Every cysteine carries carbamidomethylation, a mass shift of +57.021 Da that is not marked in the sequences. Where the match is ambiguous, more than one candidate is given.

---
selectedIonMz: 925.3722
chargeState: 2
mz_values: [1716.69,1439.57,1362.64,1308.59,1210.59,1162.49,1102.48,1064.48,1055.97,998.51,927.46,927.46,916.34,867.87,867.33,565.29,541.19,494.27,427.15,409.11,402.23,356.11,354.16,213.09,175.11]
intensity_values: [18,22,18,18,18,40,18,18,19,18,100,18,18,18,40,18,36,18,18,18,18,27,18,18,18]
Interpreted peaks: y4 494.27, y5 565.29, y10 1162.49, b3 356.11, b4 427.15, b5 541.19, y10-H3PO4 1064.48, a2 213.09, precursor-H2O++ 916.34
Top hit: [-17.0265]-QEDANFS[+79.9663]NNAMAEAFK
Reliability: probable, 90%
Formula: C75H109N20O31PS
Monoisotopic mass: 1848.7026 Da
Precursor error: +14.7 ppm
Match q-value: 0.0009
Taxon: Escherichia coli
Order taken from the database: Q1-D3, S7-M11, E13-K16

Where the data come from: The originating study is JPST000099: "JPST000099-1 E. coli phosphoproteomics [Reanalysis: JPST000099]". Organism of origin: Escherichia coli. The proteins underwent trypsin digestion. The instrument used was TripleTOF 5600.